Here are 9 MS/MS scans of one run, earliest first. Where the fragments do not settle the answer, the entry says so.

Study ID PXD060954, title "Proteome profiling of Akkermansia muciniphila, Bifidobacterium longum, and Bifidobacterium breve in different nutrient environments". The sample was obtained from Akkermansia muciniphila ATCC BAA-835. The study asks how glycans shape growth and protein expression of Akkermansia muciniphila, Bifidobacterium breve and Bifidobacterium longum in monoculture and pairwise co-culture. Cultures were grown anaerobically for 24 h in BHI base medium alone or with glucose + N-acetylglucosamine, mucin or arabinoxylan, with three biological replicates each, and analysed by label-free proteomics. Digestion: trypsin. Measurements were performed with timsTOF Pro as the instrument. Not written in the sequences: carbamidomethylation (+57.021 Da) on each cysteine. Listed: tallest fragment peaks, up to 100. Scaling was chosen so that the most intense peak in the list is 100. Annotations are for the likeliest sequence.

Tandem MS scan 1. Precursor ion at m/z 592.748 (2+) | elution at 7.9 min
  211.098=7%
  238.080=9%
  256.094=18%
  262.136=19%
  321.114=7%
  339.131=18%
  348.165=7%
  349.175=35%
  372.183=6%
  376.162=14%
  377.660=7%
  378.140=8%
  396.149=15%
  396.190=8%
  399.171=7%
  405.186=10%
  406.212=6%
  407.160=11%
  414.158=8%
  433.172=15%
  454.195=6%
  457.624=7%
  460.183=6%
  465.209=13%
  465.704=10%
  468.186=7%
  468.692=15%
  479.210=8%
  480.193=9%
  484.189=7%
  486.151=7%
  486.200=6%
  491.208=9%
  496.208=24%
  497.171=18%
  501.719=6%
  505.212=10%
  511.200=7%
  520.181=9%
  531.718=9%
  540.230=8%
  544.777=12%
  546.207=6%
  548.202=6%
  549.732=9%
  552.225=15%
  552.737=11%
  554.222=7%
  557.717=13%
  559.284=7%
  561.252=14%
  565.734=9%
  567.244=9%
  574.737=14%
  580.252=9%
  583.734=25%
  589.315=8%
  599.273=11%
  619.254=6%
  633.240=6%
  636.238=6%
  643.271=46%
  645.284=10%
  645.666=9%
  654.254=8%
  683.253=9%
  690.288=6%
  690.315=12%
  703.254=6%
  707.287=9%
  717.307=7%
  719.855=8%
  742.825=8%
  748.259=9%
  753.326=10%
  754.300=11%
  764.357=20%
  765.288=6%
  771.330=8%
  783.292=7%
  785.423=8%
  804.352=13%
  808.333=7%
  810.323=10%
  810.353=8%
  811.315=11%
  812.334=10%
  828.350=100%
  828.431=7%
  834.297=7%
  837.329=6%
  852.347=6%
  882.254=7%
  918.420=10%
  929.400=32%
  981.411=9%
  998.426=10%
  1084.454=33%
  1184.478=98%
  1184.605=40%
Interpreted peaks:
262.136,y2 +DK
349.175,y3 +S
496.208,y4 +M(ox)
643.271,y5 +F
771.330,y6 +Q
828.350,y7 +G
929.400,y8 +T
465.209,y8^2+
998.426,y9 +S(-h2o)
256.094,b3 +DAS(-h2o)
414.158,b5 +TG
753.326,y6-H2O
754.300,y6-NH3
377.660,y6-NH3^2+
764.357,y7-CH4SO
810.353,y7-H2O
811.315,y7-NH3
981.411,y9-NH3
491.208,y9-NH3^2+
238.080,b3-H2O
339.131,b4-H2O
396.149,b5-H2O
583.734,p-H2O^2+
1184.478,p
480.193,internal GQFM(ox)
497.171,internal FM(ox)SD
Likeliest peptide: DAS(-h2o)TGQFM(ox)SDK
Confidence: tentative
Runners-up: D(-h2o)ASTGQFM(ox)SDK, speculative

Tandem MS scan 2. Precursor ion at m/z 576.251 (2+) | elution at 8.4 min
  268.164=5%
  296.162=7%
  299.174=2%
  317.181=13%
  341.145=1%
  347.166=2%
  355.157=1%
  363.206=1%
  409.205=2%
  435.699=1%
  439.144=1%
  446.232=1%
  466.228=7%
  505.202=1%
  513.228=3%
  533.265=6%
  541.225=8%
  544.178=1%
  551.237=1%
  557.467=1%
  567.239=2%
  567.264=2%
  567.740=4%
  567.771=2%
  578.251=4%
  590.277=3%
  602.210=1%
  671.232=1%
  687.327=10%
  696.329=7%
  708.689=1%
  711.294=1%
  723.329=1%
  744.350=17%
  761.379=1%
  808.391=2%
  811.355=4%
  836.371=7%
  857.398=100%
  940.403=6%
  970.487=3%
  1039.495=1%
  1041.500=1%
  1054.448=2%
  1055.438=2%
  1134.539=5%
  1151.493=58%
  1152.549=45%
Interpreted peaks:
347.166,y3 +GDR
446.232,y4 +V
533.265,y5 +S
696.329,y6 +Y
811.355,y7 +D
940.403,y8 +E
1054.448,y9 +N
341.145,b3 +PNE
439.144,b4-NH3
602.210,b5-NH3
567.239,p-H2O^2+
567.740,p-NH3^2+
1151.493,p
Likeliest peptide: PNEDYSVGDR
Confidence: good

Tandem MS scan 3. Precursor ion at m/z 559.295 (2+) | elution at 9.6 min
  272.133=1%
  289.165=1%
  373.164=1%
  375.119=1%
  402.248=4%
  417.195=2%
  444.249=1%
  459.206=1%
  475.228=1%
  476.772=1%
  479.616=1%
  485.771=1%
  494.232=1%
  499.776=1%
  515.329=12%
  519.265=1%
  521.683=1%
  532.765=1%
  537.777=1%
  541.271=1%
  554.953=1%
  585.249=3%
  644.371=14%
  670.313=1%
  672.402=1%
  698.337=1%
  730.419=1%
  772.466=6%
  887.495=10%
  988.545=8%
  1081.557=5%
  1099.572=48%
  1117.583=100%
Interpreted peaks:
289.165,y2 +NR
402.248,y3 +L
515.329,y4 +L
644.371,y5 +E
772.466,y6 +K
887.495,y7 +D
444.249,y7^2+
988.545,y8 +T
272.133,y2-NH3
485.771,y8-H2O^2+
585.249,b5-H2O
698.337,b6-H2O
1117.583,p
Likeliest peptide: ETDKELLNR
Confidence: firm

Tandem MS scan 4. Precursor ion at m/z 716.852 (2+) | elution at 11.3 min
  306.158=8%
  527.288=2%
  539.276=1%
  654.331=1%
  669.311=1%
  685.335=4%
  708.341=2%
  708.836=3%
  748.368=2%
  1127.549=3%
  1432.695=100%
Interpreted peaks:
306.158,y2 +MR
748.368,y6
685.335,b5
1127.549,b9
708.341,p-NH3^2+
1432.695,p
708.836,p-NH3^2+ M+1
Likeliest peptide: RLYHDVVEDMR
Confidence: tentative

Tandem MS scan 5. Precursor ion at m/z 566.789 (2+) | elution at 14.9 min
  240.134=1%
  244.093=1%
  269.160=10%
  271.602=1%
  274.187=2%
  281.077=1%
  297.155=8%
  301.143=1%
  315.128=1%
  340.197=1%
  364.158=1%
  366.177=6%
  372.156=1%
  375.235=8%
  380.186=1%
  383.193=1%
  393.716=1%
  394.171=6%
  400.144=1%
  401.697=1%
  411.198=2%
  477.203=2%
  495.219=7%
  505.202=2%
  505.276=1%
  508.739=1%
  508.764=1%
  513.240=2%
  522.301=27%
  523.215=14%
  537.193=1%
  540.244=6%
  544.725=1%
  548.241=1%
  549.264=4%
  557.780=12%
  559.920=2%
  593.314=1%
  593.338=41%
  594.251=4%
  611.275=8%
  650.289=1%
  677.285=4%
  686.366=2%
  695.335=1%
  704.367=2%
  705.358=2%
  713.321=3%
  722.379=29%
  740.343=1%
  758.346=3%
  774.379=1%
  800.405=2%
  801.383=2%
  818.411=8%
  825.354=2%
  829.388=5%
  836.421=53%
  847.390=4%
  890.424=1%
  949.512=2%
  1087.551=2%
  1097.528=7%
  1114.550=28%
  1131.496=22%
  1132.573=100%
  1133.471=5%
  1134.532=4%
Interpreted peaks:
274.187,y2 +VR
375.235,y3 +T
522.301,y4 +F
593.338,y5 +A
722.379,y6 +E
836.421,y7 +N
949.512,y8 +I
297.155,b4
411.198,b5 +N
540.244,b6 +E
611.275,b7 +A
758.346,b8 +F
505.276,y4-NH3
704.367,y6-H2O
705.358,y6-NH3
818.411,y7-H2O
394.171,b5-NH3
523.215,b6-NH3
594.251,b7-NH3
740.343,b8-H2O
269.160,a4
557.780,p-H2O^2+
1132.573,p
240.134,internal S(-h2o)GI
244.093,internal NE
315.128,internal NEA
Likeliest peptide: GS(-h2o)GINEAFTVR
Confidence: good

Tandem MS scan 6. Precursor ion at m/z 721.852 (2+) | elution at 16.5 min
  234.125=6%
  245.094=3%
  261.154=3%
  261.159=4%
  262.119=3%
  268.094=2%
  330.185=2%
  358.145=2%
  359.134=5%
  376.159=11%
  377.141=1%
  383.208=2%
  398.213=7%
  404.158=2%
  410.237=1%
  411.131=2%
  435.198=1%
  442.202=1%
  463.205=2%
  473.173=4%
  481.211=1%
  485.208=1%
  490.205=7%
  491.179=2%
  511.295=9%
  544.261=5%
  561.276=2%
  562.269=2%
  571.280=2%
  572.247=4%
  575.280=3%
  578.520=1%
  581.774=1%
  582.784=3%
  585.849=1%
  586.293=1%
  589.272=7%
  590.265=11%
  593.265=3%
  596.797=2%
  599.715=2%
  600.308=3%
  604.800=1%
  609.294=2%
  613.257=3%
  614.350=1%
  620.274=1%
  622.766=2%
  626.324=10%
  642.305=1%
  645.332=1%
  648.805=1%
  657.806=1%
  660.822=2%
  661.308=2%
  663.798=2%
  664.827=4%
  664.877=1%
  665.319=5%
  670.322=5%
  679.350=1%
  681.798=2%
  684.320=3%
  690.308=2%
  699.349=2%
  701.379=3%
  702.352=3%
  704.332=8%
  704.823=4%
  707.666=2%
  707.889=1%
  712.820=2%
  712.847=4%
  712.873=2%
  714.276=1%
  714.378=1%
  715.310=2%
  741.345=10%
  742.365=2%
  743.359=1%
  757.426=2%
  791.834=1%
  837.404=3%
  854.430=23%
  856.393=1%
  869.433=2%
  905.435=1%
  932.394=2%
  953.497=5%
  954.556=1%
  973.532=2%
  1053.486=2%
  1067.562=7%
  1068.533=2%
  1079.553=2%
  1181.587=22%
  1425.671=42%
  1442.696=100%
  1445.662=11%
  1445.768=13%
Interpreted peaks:
261.154,y2 +NK
398.213,y3 +H
511.295,y4 +I
626.324,y5 +D
741.345,y6 +D
854.430,y7 +L
953.497,y8 +V
1067.562,y9 +N
1181.587,y10 +N
664.827,y11^2+ +F
262.119,b2 +NF
376.159,b3 +N
490.205,b4 +N
589.272,b5 +V
702.352,b6 +L
932.394,b8 +DD
648.805,b11^2+ +IHN
609.294,y5-NH3
837.404,y7-NH3
245.094,b2-NH3
358.145,b3-H2O
359.134,b3-NH3
473.173,b4-NH3
572.247,b5-NH3
582.784,b10-H2O^2+
234.125,a2
561.276,a5
712.847,p-H2O^2+
1442.696,p
Likeliest peptide: NFNNVLDDIHNK
Confidence: firm

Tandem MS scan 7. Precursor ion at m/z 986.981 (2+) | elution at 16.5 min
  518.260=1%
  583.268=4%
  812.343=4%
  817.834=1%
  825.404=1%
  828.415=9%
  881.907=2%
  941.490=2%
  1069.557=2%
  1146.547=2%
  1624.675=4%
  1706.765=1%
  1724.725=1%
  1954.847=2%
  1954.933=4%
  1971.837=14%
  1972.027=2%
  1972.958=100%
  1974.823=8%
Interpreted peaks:
828.415,y7
941.490,y8 +L
1069.557,y9 +Q
881.907,y15^2+
583.268,b5
1972.958,p
Likeliest peptide: PIDQEGTYQLPEAQLDR
Confidence: good

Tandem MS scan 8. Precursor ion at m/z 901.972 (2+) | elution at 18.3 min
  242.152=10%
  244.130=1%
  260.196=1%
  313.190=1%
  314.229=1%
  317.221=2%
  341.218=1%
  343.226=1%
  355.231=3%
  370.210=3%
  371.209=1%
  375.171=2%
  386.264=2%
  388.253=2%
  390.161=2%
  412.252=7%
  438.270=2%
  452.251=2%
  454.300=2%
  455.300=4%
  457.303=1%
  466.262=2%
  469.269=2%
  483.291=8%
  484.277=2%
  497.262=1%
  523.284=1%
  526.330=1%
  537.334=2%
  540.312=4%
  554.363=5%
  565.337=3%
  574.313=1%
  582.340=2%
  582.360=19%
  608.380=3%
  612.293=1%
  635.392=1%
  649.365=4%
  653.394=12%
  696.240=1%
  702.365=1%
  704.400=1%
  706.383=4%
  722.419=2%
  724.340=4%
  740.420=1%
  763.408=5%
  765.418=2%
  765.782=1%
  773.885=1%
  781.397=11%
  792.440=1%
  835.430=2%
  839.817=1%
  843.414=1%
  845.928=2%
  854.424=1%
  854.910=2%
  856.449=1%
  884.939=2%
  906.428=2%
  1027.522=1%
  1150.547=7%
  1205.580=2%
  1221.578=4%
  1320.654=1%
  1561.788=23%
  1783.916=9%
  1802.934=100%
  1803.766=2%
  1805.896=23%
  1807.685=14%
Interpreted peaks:
260.196,y2 +LK
317.221,y3 +G
388.253,y4 +A
649.365,y6 +NF
706.383,y7 +G
763.408,y8 +G
1150.547,y12
1221.578,y13 +A
1320.654,y14 +V
1561.788,y17 +IGA
781.397,y17^2+
242.152,b2 +LQ
355.231,b3 +I
412.252,b4 +G
483.291,b5 +A
582.360,b6 +V
653.394,b7 +A
740.420,b8 +S
466.262,b5-NH3
565.337,b6-NH3
635.392,b7-H2O
722.419,b8-H2O
554.363,a6
1802.934,p
341.218,internal IGAV
Likeliest peptide: LQIGAVASNN(deam)AGGNFAGLK
Confidence: tentative
Runners-up: LQIGAVASN(deam)NAGGNFAGLK, speculative

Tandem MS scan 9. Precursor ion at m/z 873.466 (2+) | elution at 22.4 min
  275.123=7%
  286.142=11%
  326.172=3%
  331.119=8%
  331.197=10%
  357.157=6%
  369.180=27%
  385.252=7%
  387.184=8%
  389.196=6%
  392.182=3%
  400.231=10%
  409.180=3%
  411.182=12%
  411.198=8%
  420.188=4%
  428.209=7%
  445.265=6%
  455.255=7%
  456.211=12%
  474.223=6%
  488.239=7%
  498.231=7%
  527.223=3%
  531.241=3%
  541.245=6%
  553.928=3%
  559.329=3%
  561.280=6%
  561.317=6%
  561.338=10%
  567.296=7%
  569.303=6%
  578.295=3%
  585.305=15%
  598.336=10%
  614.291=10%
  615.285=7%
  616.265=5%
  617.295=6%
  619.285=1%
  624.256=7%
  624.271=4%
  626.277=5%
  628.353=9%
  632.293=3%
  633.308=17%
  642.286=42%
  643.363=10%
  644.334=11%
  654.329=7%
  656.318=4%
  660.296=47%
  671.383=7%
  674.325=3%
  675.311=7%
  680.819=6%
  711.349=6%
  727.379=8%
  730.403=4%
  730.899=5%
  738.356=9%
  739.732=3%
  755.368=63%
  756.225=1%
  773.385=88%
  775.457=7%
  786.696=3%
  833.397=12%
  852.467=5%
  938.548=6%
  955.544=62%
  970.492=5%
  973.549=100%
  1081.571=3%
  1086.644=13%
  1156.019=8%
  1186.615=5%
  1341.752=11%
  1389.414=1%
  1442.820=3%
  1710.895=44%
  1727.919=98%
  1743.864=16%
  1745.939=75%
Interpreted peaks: none made
Likeliest peptide: unassigned